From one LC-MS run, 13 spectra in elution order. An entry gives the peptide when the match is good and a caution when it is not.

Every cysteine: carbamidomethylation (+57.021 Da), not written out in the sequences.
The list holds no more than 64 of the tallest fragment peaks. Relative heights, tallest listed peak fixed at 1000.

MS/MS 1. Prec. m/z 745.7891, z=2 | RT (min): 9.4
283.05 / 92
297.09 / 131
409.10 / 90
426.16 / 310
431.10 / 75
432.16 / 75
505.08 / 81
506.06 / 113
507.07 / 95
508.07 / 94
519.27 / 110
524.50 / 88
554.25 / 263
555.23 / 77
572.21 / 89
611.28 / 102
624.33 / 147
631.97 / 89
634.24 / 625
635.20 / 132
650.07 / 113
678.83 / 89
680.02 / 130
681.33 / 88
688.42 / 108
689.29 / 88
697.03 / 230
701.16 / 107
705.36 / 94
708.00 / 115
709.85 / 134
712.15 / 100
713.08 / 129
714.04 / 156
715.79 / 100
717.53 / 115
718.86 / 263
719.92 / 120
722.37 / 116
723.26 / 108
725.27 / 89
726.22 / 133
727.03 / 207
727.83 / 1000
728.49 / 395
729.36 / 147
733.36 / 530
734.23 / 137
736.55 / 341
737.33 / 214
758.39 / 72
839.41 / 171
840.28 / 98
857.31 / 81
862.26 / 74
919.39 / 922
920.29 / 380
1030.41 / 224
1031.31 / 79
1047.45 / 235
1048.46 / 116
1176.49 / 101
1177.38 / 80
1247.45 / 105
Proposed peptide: ENAEQGEVDM(+15.99)ESH (confident)
Assignments:
  297.09 b3-H2O
  426.16 b4-H2O
  432.16 y7(2+)
  519.27 y4
  524.50 y9(2+)
  554.25 b5-H2O
  572.21 b5
  611.28 b6-H2O
  624.33 y11(2+)
  634.24 y5
  635.20 y5+i
  681.33 y12(2+)
  733.36 y6
  734.23 y6+i
  736.55 precursor-H2O(2+)
  758.39 b7
  839.41 b8-H2O
  840.28 b8-H2O+i
  857.31 b8
  862.26 y7
  919.39 y8
  920.29 y8+i
  1030.41 y9-NH3
  1031.31 y9-NH3+i
  1047.45 y9
  1048.46 y9+i
  1176.49 y10
  1177.38 y10+i
  1247.45 y11

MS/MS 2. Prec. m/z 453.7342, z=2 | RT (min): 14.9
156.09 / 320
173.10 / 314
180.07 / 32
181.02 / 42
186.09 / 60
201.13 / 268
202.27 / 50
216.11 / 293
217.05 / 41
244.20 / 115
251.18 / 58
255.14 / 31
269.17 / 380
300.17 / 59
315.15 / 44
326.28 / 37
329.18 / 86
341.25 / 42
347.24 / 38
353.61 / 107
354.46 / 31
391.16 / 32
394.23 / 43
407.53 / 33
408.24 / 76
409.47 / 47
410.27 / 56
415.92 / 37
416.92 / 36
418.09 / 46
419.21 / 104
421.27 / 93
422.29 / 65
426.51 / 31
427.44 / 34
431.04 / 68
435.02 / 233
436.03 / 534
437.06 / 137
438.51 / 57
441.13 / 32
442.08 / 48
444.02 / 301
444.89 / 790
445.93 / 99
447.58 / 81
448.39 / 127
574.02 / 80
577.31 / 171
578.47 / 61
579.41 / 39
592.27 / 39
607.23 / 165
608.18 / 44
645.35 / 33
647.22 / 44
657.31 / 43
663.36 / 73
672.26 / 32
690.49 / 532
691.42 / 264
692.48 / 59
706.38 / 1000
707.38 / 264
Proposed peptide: SLVM(+31.99)EAPK (probable)
Assignments:
  173.10 a2
  201.13 b2
  244.20 y2
  300.17 b3
  315.15 y3
  353.61 y6(2+)
  444.89 precursor-H2O(2+)
  592.27 b5
  607.23 y5
  608.18 y5+i
  645.35 b6-H2O
  663.36 b6
  706.38 y6
  707.38 y6+i

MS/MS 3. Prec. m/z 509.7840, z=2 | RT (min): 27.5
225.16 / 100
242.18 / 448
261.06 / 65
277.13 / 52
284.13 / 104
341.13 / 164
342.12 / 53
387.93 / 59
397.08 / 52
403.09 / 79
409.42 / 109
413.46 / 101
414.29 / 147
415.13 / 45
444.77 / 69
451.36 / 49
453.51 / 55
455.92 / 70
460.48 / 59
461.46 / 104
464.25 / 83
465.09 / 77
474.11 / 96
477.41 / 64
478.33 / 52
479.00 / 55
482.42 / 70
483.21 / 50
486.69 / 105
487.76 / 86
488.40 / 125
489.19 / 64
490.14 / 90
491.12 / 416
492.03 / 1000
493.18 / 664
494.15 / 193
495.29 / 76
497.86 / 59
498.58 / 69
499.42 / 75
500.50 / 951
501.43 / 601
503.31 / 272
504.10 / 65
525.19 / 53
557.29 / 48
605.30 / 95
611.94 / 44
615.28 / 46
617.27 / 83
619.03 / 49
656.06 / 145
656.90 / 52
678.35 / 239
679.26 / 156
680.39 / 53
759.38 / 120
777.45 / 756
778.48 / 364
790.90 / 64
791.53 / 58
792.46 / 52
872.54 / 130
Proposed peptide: LQVTM(+31.99)PGIK (probable)
Assignments:
  225.16 b2-NH3
  242.18 b2
  341.13 b3
  414.29 y4
  415.13 y4+i
  500.50 precursor-H2O(2+)
  605.30 b5
  678.35 y6
  759.38 b7
  777.45 y7
  778.48 y7+i
  872.54 b8

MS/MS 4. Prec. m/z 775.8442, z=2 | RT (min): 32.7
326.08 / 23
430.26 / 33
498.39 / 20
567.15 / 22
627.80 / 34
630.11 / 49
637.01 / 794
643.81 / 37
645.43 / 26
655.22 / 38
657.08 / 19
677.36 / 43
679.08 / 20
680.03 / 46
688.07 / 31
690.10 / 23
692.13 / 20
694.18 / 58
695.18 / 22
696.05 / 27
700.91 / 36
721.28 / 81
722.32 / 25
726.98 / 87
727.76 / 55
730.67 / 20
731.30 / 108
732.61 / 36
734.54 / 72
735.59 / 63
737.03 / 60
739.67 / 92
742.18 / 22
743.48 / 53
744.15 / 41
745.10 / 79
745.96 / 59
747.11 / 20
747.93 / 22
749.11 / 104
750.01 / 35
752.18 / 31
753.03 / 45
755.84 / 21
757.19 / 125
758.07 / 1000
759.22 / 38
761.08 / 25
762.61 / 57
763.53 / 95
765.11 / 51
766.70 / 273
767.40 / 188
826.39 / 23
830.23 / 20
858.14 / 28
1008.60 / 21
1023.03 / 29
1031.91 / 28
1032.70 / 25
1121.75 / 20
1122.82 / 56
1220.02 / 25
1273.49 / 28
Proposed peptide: unknown

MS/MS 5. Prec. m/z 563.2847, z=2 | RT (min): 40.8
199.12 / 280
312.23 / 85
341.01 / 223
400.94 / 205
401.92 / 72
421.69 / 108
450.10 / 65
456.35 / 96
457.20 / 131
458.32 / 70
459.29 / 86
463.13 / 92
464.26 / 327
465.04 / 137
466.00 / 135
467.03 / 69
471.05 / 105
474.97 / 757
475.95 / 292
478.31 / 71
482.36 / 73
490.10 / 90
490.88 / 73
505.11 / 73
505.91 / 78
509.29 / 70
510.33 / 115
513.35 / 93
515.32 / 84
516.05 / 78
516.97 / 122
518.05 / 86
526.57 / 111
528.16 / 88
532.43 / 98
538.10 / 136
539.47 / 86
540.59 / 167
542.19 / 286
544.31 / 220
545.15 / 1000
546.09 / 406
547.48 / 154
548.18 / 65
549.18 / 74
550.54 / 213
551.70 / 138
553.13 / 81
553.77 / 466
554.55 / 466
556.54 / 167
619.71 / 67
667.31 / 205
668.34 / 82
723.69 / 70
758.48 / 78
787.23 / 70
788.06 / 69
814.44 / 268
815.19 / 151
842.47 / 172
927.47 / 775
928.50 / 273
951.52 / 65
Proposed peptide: VVLFEM(+31.99)EAR (probable)
Assignments:
  199.12 b2
  312.23 b3
  459.29 b4
  464.26 y7(2+)
  538.10 y4
  554.55 precursor-H2O(2+)
  667.31 y5
  668.34 y5+i
  814.44 y6
  927.47 y7
  928.50 y7+i
  951.52 b8

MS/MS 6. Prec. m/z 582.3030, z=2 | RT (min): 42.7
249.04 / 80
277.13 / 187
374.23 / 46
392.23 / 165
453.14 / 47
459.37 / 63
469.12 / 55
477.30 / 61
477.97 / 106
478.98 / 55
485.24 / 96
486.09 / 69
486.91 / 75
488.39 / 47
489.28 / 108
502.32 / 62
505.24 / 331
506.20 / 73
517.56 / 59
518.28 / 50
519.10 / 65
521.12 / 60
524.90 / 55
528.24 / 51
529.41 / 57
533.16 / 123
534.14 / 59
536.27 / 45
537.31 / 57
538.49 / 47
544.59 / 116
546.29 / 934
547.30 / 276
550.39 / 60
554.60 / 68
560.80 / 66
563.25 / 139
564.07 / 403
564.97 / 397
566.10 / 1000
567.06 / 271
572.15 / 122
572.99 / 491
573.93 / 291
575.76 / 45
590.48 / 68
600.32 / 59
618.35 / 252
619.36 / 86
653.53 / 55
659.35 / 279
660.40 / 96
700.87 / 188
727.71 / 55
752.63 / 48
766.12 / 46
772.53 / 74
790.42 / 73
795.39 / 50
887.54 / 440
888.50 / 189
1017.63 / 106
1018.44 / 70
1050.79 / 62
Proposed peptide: IM(+31.99)DLLGDQVK (probable)
Assignments:
  249.04 a2
  277.13 b2
  392.23 b3
  477.30 a4
  489.28 y4
  505.24 b4
  506.20 b4+i
  528.24 y5-H2O
  546.29 y5
  547.30 y5+i
  572.99 precursor-H2O(2+)
  600.32 b5-H2O
  618.35 b5
  619.36 b5+i
  659.35 y6
  660.40 y6+i
  772.53 y7
  790.42 b7
  887.54 y8
  888.50 y8+i
  1017.63 b9
  1018.44 b9+i

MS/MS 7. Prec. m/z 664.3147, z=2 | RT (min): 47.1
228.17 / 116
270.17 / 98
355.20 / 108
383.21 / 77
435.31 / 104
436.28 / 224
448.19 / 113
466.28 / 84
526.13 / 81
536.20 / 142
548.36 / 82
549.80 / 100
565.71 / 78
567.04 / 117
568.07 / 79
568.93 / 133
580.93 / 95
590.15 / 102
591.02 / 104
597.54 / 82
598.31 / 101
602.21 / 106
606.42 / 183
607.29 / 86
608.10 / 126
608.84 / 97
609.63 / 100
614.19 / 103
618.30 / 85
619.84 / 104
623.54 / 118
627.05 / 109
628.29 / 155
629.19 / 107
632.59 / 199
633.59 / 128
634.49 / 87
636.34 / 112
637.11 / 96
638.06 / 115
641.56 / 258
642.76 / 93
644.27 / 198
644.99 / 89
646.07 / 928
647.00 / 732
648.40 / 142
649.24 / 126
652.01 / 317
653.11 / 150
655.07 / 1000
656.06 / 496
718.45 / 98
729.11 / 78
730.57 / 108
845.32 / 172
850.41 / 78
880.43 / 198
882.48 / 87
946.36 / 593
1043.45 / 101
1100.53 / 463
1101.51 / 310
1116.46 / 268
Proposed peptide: NLGM(+31.99)TDAFELGK (possible)
Assignments:
  228.17 b2
  448.19 b4
  655.07 precursor-H2O(2+)
  880.43 y8
  882.48 b8
  1043.45 y9
  1100.53 y10
  1101.51 y10+i

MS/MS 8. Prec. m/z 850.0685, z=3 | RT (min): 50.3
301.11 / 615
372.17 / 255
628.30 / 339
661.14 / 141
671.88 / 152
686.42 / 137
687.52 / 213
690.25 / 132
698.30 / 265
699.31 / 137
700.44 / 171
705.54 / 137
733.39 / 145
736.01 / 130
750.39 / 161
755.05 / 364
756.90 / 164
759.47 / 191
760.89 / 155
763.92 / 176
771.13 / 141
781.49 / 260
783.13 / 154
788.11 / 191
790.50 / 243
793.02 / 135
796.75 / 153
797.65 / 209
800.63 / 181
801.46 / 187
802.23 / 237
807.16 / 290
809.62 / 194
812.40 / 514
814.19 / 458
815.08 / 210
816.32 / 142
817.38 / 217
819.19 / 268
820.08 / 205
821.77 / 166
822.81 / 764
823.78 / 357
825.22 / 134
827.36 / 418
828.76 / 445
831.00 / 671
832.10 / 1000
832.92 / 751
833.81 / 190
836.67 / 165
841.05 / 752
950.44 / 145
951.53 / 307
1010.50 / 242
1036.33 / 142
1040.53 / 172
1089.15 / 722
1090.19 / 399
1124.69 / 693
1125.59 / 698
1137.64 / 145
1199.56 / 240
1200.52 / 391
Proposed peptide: EEM(+31.99)SQLTGQNSGDVNVEINVAPGK (unlikely)
Assignments:
  301.11 y3
  372.17 y4
  628.30 y12(2+)
  698.30 y7
  699.31 y7+i
  705.54 b13(2+)
  750.39 b6
  755.05 b14(2+)
  756.90 y15(2+)
  827.36 y8
  1036.33 b9
  1040.53 y10
  1089.15 b20(2+)
  1124.69 b21(2+)

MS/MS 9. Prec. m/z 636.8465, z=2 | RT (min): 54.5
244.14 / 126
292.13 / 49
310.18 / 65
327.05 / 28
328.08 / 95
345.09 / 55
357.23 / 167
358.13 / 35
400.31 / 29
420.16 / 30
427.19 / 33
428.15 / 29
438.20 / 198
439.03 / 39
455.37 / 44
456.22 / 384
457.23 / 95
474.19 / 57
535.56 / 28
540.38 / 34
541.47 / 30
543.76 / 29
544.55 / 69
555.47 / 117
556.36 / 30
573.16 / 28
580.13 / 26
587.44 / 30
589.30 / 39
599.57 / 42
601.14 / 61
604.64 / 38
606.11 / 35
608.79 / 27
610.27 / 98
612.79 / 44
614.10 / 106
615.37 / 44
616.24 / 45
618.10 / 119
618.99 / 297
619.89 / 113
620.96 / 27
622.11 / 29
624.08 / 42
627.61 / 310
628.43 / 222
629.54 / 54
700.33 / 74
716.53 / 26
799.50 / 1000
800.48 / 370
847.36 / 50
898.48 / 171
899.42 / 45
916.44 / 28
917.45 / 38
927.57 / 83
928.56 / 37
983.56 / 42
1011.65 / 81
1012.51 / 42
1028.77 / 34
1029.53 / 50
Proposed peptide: EN(+0.98)TQPFVVLPK (probable) or ENTQ(+0.98)PFVVLPK (unlikely)
The peaks do not settle the modification site.
Assignments, assuming the first:
  244.14 y2
  328.08 b3-H2O
  357.23 y3
  358.13 y3+i
  438.20 y4-H2O
  439.03 y4-H2O+i
  456.22 y4
  474.19 b4
  555.47 y5
  556.36 y5+i
  627.61 precursor-H2O(2+)
  700.33 b6-H2O
  799.50 y7
  800.48 y7+i
  898.48 b8-H2O
  916.44 b8
  927.57 y8
  928.56 y8+i
  1011.65 y9-NH3 or b9-H2O
  1029.53 b9

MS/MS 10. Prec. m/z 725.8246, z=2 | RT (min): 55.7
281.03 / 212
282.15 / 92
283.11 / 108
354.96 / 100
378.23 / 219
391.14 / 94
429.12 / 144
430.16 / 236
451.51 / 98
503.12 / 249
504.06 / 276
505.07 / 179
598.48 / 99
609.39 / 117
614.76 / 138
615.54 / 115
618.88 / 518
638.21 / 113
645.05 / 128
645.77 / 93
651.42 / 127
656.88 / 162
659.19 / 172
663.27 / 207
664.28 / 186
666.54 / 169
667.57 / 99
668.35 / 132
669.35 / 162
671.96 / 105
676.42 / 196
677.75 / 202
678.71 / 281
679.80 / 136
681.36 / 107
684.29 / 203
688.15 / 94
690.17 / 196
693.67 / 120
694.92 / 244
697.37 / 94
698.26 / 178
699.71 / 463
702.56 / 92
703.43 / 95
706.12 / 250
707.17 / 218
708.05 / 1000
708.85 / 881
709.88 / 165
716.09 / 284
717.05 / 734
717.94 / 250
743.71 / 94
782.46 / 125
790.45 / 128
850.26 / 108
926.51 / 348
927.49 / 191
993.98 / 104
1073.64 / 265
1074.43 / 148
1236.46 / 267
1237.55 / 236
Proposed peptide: TLM(+31.99)FGSYLDDEK (probable)
Assignments:
  378.23 b3
  391.14 y3
  618.88 y10(2+)
  651.42 b6-H2O
  669.35 b6
  717.05 precursor-H2O(2+)
  782.46 y6
  926.51 y8
  1073.64 y9
  1236.46 y10
  1237.55 y10+i

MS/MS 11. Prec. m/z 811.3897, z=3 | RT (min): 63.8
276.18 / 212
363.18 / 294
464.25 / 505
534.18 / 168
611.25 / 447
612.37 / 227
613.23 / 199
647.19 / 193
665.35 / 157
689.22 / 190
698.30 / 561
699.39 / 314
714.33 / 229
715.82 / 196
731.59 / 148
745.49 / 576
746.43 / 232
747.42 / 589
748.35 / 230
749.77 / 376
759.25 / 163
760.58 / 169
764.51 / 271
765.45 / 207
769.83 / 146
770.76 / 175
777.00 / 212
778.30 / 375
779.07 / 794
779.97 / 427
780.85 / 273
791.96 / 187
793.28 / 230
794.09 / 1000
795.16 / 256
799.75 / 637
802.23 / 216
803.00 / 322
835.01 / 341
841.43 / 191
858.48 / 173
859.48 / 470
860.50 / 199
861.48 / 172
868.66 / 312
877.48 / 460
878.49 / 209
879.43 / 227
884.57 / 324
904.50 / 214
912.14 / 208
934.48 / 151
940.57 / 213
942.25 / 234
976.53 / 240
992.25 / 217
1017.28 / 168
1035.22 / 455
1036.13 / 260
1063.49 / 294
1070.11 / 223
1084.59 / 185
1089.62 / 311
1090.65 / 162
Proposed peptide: M(+31.99)TVSTLVLGEGATEAEISM(+15.99)TSTR (likely)
Assignments:
  276.18 y2
  363.18 y3
  464.25 y4
  534.18 b5-H2O
  611.25 y5
  612.37 y5+i
  665.35 b6
  698.30 y6
  699.39 y6+i
  749.77 y14(2+)
  764.51 b7
  778.30 y15(2+)
  835.01 y16(2+)
  877.48 b8
  878.49 b8+i
  884.57 y17(2+)
  934.48 b9
  940.57 y8
  1035.22 y20(2+)
  1063.49 b10
  1070.11 b21-H2O(2+)
  1084.59 y21(2+)

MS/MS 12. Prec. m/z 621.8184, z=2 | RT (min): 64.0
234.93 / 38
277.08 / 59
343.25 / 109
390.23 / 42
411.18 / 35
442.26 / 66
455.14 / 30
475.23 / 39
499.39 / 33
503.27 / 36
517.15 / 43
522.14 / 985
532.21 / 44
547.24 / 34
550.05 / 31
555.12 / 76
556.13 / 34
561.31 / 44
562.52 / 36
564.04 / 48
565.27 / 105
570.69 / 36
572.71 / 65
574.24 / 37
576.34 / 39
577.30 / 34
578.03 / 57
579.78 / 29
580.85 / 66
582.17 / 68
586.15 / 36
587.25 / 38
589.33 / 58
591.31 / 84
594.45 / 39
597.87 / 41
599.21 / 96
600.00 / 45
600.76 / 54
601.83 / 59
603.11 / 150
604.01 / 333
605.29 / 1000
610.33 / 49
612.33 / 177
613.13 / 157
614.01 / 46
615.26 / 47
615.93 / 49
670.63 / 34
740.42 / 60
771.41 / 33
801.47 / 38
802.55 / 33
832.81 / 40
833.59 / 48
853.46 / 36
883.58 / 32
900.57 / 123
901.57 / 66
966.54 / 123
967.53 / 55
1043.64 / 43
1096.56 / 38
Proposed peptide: IM(+31.99)LLDEFTTK (possible)
Assignments:
  277.08 b2
  390.23 b3
  503.27 b4
  565.27 y9(2+)
  740.42 y6
  853.46 y7
  966.54 y8
  1096.56 b9

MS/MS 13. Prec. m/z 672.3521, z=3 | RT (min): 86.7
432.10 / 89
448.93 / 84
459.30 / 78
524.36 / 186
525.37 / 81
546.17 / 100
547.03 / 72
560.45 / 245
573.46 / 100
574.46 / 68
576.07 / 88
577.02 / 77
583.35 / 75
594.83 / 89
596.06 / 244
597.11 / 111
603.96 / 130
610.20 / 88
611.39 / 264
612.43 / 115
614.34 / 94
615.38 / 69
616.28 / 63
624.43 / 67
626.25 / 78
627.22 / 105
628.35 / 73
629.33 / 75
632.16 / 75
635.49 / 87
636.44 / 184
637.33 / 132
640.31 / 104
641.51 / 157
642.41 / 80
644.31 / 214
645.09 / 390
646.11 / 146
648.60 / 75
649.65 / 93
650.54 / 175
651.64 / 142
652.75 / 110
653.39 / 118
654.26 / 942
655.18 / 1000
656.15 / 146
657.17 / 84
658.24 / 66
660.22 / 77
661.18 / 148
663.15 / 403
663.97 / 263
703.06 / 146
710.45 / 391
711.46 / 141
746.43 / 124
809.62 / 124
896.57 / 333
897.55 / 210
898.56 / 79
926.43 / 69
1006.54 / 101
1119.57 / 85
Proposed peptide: VASSDLVNM(+31.99)GISVVSYTLK (unlikely)
Assignments:
  448.93 y8(2+)
  524.36 y4
  525.37 y4+i
  560.45 b11(2+)
  573.46 b6
  603.96 b12(2+)
  611.39 y5
  612.43 y5+i
  644.31 b13-H2O(2+) or a7
  653.39 b13(2+)
  654.26 b7-H2O
  703.06 b14(2+)
  710.45 y6
  711.46 y6+i
  746.43 b15(2+)
  809.62 y7
  896.57 y8
  897.55 y8+i
  1006.54 b10
  1119.57 b11

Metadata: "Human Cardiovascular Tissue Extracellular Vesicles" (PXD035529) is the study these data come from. The study characterises the proteome of tissue-entrapped extracellular vesicles from human cardiovascular tissues to understand their role in vascular and valvular calcification. Vesicles were isolated from carotid arteries (endarterectomy tissue) and aortic valves, both normal and diseased, by enzymatic digestion, serial ultracentrifugation and density-gradient separation. Tissue enzymatic digestion, serial (ultra)centrifugation, iodixanol density-gradient EV isolation; peptides on Easy-nLC1000 with C18 trap and EASY-Spray column, 90 min gradient, Orbitrap Fusion Lumos, CID ion-trap MS/MS, iodixanol mass excluded. Proteins were proteolysed with trypsin. Spectra were recorded on Orbitrap Fusion Lumos using CID fragmentation. Low-resolution MS/MS; allow 0.5 m/z on fragment masses.